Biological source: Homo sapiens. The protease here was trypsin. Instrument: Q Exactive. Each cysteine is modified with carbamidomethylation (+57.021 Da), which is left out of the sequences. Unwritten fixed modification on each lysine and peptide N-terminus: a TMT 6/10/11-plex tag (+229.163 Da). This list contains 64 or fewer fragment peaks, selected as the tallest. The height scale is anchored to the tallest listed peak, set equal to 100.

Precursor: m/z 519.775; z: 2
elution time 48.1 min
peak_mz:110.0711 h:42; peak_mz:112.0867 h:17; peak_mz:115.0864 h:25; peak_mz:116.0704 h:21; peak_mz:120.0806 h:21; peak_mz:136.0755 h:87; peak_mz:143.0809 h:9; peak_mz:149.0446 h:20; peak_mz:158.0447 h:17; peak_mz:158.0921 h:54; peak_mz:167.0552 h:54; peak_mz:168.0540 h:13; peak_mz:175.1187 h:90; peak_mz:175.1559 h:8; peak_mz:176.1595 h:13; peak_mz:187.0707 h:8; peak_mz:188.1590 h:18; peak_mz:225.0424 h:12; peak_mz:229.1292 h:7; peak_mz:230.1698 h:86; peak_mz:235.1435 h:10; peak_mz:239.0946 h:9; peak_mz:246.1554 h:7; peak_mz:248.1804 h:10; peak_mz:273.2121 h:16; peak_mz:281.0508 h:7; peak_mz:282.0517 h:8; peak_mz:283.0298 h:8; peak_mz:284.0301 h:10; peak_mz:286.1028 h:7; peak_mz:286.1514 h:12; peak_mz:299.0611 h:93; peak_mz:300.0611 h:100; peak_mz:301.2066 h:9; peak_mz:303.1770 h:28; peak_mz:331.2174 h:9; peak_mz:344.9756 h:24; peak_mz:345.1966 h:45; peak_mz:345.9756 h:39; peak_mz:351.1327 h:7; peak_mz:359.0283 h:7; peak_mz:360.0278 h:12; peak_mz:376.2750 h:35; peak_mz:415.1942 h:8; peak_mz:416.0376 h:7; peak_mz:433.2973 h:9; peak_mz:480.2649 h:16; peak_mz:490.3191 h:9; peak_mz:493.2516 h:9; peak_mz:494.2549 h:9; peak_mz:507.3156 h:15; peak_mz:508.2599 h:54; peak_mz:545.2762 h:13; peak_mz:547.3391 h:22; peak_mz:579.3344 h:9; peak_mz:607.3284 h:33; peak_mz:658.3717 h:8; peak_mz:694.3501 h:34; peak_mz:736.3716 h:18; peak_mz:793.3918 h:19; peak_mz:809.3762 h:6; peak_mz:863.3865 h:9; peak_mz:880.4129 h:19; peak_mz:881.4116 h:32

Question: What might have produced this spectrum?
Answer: {"DYVEGAR": 0.99}

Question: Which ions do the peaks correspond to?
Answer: 175.1187 (y1), 136.0755 (imm. Y), 230.1698 (whole tag), 158.0921 (y1-NH3), 508.2599 (b2), 345.1966 (b1), 694.3501 (y6), 607.3284 (b3), 303.1770 (y3), 793.3918 (b5), 736.3716 (b4), 112.0867 (imm. R-NH3), 480.2649 (a2), 286.1514 (y3-NH3), 579.3344 (a3), 415.1942 (y4-NH3), 229.1292 (y2-NH3), 246.1554 (y2)

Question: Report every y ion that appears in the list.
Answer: y1, y2, y3 and y6.